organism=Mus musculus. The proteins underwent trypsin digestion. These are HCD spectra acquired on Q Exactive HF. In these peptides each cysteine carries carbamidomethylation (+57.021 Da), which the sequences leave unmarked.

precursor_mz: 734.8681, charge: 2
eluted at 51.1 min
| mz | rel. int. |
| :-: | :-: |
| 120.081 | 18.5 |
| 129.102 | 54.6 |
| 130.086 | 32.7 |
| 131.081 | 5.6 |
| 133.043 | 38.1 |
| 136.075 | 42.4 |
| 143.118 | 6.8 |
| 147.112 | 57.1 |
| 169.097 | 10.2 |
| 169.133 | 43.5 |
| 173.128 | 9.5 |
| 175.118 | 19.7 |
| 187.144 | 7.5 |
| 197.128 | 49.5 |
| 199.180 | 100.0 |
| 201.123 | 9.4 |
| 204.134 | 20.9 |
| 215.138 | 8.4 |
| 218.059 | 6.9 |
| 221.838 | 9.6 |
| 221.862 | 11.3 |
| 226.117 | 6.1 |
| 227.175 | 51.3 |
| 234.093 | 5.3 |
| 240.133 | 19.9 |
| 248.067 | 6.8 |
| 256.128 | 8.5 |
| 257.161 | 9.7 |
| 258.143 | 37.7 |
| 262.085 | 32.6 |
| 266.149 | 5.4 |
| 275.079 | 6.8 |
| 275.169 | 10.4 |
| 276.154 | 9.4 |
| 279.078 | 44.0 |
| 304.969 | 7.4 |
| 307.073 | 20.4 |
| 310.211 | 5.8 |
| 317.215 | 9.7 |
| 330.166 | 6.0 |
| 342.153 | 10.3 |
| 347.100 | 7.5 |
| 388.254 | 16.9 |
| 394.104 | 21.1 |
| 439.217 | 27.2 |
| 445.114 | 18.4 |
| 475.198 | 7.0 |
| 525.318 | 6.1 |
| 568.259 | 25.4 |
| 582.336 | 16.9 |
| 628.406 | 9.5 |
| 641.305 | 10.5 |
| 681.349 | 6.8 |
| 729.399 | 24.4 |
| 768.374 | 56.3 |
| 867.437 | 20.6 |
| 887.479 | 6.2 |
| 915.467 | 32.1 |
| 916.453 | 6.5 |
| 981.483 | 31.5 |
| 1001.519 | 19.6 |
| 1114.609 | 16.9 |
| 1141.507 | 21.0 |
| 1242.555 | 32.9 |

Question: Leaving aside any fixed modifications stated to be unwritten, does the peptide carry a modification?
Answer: No, nothing to report.

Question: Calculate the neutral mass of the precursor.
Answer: M = (m/z − 1.00728) × 2 = 1467.722 Da.

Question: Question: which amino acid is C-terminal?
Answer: K, lysine.

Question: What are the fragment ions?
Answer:
147.112 y1
276.154 y2
439.217 y3
568.259 y4
681.349 y5
768.374 y6
867.437 y7
981.483 y8
1141.507 y9
1242.555 y10
227.175 b2
129.102 y1-H2O
130.086 y1-NH3
258.143 y2-H2O
310.211 b3-H2O
199.180 a2
173.128 int(SL-CO)
187.144 int(LT-CO)
197.128 int(LT-H2O)
201.123 int(SL)
215.138 int(LT)
262.085 int(TC)
275.079 int(CN)
330.166 int(SLE)
475.198 int(TCNV)
133.043 immonium C(cam)
136.075 immonium Y

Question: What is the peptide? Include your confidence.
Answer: ILTCNVSLEYEK (0.99)

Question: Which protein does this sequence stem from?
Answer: T-complex protein 1 subunit zeta (Cct6a, P80317), residues 230 to 241; the same sequence is also encoded elsewhere (other genes: 1).

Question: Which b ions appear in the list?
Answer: b2.

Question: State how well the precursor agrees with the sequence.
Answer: The error is -4.3 ppm, given a calculated m/z of 734.8712.